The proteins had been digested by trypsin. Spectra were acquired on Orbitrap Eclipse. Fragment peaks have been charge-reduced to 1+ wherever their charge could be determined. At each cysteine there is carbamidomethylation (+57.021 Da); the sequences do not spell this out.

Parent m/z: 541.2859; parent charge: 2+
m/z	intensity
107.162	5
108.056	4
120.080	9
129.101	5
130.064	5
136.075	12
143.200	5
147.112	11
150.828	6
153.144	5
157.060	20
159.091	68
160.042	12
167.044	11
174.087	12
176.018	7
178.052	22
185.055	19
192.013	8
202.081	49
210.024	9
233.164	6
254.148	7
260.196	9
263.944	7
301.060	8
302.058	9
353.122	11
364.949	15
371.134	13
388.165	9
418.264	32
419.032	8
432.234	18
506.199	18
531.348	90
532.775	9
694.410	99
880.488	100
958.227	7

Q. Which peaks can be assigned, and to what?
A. 147.11 y1 +K; 260.20 y2 +I; 418.26 y4 +GT; 531.35 y5 +L; 694.41 y6 +Y; 880.49 y7 +W; 202.08 b2 +SN; 129.10 y1-18; 432.23 y7-17^2+; 185.06 b2-17; 371.13 b3-17; 174.09 a2; 532.78 precursor-17^2+; 136.08 imm. Y; 159.09 imm. W

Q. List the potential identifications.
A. {"SNWYLGTIK": 0.99}

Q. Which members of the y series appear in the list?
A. y1, y2, y4, y5, y6 and y7.